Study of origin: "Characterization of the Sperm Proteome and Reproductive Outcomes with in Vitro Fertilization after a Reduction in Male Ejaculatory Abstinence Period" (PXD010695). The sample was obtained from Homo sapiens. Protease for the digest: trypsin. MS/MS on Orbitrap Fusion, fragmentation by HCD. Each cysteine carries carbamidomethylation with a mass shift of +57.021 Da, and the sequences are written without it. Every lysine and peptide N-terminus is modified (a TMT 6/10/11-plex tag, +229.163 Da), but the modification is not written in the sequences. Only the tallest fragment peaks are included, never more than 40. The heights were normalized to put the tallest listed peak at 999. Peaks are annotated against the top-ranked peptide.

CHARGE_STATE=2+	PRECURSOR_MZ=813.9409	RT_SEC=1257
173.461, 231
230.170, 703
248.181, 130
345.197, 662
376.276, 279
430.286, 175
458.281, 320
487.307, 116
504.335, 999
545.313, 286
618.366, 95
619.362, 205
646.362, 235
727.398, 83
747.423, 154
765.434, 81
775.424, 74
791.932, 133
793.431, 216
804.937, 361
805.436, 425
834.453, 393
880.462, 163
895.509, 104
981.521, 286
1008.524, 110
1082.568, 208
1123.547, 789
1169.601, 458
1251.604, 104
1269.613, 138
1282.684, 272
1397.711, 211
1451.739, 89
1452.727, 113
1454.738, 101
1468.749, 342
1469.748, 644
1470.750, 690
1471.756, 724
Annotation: 230.170 = whole tag, 345.197 = b_1, 376.276 = y_1, 430.286 = a_2, 458.281 = b_2, 487.307 = y_2-17, 504.335 = y_2, 545.313 = b_3, 618.366 = a_4, 619.362 = y_3, 646.362 = b_4, 747.423 = y_4, 765.434 = a_5, 775.424 = b_5-18, 793.431 = b_5, 804.937 = parent-18^2+, 805.436 = parent-17^2+, 834.453 = y_5, 880.462 = b_6, 981.521 = y_6, 1008.524 = b_7, 1082.568 = y_7, 1123.547 = b_8, 1169.601 = y_8, 1251.604 = b_9, 1282.684 = y_9
Assignment: DISTFSQDQK
ID confidence: near certain, 99%
PTMs: only the fixed ones
Molecular formula: C65[13C]8H117N15[15N]2O24
Theoretical neutral mass: 1625.8666 Da
Matched intensity: 69%
Protein: Fibrous sheath-interacting protein 2 (FSIP2, Q5CZC0)
Position in protein: 1090-1099
Observed mass: 1625.867 Da
Order taken from the database: none